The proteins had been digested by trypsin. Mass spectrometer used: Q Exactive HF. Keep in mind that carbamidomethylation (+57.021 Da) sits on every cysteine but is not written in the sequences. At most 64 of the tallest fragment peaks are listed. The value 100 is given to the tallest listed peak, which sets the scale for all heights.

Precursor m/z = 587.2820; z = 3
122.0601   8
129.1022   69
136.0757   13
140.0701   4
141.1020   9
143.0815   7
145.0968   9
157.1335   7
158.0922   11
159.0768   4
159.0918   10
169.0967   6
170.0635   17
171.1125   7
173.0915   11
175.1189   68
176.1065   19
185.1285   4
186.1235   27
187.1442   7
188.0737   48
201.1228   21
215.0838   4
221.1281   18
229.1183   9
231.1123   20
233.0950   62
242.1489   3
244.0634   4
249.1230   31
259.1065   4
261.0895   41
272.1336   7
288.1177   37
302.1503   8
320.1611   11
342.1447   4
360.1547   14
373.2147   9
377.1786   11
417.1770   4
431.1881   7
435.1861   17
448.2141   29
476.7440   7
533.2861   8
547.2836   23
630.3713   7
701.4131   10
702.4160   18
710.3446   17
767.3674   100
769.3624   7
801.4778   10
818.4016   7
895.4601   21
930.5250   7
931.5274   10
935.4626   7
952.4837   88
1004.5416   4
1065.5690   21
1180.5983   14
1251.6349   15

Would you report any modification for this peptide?
No modification to report.

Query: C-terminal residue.
It is arginine (R).

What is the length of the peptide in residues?
The peptide has 16 residues.

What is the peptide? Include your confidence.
{"MEFTADIGKGYVASDR": "almost certain"}

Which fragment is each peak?
y1 (175.1189), y3 (377.1786), y4 (448.2141), y5 (547.2836), y6 (710.3446), y7 (767.3674), y8 (895.4601), y9 (952.4837), y9++ (476.7440), y10 (1065.5690), y10++ (533.2861), y11 (1180.5983), y12 (1251.6349), b2 (261.0895), y1-NH3 (158.0922), y2-H2O (272.1336), y3-NH3 (360.1547), y4-NH3 (431.1881), y9-NH3 (935.4626), a2 (233.0950), int. TA-CO (145.0968), int. AS (159.0768), int. IG (171.1125), int. TA (173.0915), int. GK (186.1235), int. DI-CO (201.1228), int. FT-CO (221.1281), int. DI (229.1183), int. FT-H2O (231.1123), int. FT (249.1230), int. TAD (288.1177), int. FTA-H2O (302.1503), int. FTA (320.1611), int. FTAD (435.1861), immonium Y (136.0757)

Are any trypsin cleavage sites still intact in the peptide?
1 found, after K9.

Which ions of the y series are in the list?
y1, y3, y4, y5, y6, y7, y8, y9, y10, y11 and y12.

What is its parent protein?
DNA-directed RNA polymerase subunit alpha (rpoA, A0A1I7NCP4, Hyphomicrobium facile), residues 146 to 161.